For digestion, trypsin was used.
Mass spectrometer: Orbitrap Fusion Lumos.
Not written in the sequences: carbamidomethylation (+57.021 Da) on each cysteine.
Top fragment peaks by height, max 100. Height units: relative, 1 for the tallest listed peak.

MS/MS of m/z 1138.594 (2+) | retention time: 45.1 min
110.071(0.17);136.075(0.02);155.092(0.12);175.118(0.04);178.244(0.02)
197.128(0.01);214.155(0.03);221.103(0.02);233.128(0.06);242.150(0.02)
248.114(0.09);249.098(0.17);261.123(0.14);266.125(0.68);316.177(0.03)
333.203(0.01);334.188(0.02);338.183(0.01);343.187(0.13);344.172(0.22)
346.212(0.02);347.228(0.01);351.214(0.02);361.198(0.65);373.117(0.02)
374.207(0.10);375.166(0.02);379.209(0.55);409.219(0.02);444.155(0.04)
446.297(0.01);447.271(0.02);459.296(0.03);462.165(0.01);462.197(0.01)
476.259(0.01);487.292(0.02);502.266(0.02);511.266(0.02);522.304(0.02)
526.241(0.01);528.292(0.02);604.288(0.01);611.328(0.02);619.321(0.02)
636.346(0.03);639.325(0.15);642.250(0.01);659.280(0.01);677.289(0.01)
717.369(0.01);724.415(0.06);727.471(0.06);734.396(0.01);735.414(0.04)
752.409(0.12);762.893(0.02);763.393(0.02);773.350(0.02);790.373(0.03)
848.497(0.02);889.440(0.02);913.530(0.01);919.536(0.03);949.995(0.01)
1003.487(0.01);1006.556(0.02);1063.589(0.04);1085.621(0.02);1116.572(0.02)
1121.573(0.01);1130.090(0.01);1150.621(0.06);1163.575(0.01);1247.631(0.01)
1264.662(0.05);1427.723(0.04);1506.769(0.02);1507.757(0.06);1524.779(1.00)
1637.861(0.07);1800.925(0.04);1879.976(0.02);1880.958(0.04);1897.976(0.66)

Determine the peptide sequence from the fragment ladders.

The precursor, m/z 1138.594 with charge state 2+, has neutral mass 2275.173 Da.

y series from the C-terminal end, starting value H2O + H+ (19.018):
y1 175.118: +156.100 = R
y2 338.183: +163.065 = Y
y3 409.219: +71.036 = A
y4 522.304: +113.085 = L/I
y5 636.346: +114.042 = N
y6 735.414: +99.068 = V
y7 848.497: +113.083 = L/I
y8 919.536: +71.039 = A
y10 1063.589: +144.053 = a gap (could be G + S, in either order)
y11 1150.621: +87.032 = S
y12 1264.662: +114.041 = N
y13 1427.723: +163.061 = Y
y14 1524.779: +97.056 = P
y15 1637.861: +113.082 = L/I
y16 1800.925: +163.064 = Y
y17 1897.976: +97.051 = P
Subtract the last y ion from the whole peptide (MH+): 378.20 = an unread stretch

The b series goes from the N-terminus, and its starting value is a proton (1.007):
b2 266.125: +265.118 = a gap (could be H + Q, in either order)
b3 379.209: +113.084 = L/I
b4 476.259: +97.050 = P
b5 639.325: +163.066 = Y
b6 752.409: +113.084 = L/I

Putting the steps together: [265.118]LPYLPYNS[144.053]ALVNLAYR. This is not a full sequence. L stands for leucine or isoleucine, which have the same mass.

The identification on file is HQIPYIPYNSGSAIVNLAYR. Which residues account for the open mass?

- HQ: calculated 265.117, observed 265.118
- GS: calculated 144.053, observed 144.053
Peptide mass: 2275.175 Da (calculated).

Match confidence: 99%
Labelled peaks: {"y14": 1524.78, "b2": 266.13, "y17": 1897.98, "b3-H2O": 361.20, "b3": 379.21, "b2-NH3": 249.10, "Imm-H": 110.07, "b5": 639.33, "int PY": 261.12, "b6": 752.41, "int IPY": 374.21, "b2-H2O": 248.11, "y15": 1637.86, "int PY-CO": 233.13, "y14-NH3": 1507.76, "a6": 724.42, "y11": 1150.62, "y12": 1264.66, "y10": 1063.59, "y6": 735.41, "y17-NH3": 1880.96, "y1": 175.12, "y13": 1427.72, "y16": 1800.93, "int QI-CO": 214.16, "y5": 636.35, "y8": 919.54, "y14²⁺ isotope": 763.39, "y4": 522.30, "y3": 409.22, "int QIPY": 502.27, "a5": 611.33, "y14-H2O": 1506.77, "int PYN": 375.17, "int QI": 242.15, "a3": 351.21, "y14²⁺": 762.89, "y7": 848.50, "y5-NH3": 619.32, "Imm-Y": 136.08, "int IPYI": 487.29, "y17-H2O": 1879.98, "y2": 338.18, "y12-NH3": 1247.63, "b4": 476.26, "p-NH3²⁺": 1130.09, "int PYNS": 462.20, "b6-H2O": 734.40}
Further peaks fit a co-eluting peptide: EM[Oxidation]NAYQQQLATAADPALVISK (2+, m/z 1139.57): y3 347.23, y4 446.30, b4 462.17, y7 727.47, y9 913.53, y11 1085.62